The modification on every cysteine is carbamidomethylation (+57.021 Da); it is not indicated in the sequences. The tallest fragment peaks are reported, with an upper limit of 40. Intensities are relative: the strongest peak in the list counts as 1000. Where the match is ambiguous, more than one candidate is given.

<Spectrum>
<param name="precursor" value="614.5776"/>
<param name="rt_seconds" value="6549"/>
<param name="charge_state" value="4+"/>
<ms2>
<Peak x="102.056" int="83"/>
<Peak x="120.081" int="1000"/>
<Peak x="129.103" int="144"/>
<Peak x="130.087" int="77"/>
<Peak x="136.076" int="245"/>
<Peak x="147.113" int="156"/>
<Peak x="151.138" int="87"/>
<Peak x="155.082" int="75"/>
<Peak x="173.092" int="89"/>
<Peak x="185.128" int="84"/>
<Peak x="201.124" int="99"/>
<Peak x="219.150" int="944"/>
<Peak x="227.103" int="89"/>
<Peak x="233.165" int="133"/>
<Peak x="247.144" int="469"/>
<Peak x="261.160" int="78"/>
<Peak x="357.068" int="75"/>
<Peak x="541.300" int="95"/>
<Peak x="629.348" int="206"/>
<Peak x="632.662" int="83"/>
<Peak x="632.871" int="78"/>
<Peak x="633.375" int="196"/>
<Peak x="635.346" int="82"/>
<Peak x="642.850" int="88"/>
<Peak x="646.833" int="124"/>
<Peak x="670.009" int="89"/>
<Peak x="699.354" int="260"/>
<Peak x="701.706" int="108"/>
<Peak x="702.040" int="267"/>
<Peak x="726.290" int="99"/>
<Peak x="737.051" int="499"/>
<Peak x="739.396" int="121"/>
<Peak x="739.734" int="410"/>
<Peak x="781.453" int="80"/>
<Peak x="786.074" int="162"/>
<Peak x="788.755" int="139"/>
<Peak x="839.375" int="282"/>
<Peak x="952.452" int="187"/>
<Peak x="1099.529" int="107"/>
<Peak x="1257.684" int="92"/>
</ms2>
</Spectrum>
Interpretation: VFLAECHN[+0.9840]LLPEQDKMLVAVK (medium, 75%) or VFLAECHNLLPEQDKMLVAVK via the M+1 peak (very low, 10%)
The extra dalton could be deamidation or an isotope peak.
Protein's organism: Homo sapiens
Interpreted peaks (first sequence):
102.056 imm E
120.081 imm F
129.103 y1-H2O
130.087 y1-NH3
147.113 y1
185.128 int LA
219.150 a2
227.103 int PE
233.165 int FL-CO
247.144 b2
261.160 int FL
629.348 y11²⁺
632.662 y16³⁺
699.354 y18³⁺
737.051 y19³⁺
786.074 y20³⁺
1257.684 y11

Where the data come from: The biological material was derived from Homo sapiens. Sample conditions: strain: SH-SY5Y; material: cells; genotype: tetracycline-inducible TrkA expression, induced; treatment: NGF, unstimulated control (SILAC mix); method: Q Exactive, triple SILAC labelling; extract: TrkA interactome pull-down; silac time points: 0, 5, 10 min. The protease here was trypsin. Dissociation method: HCD.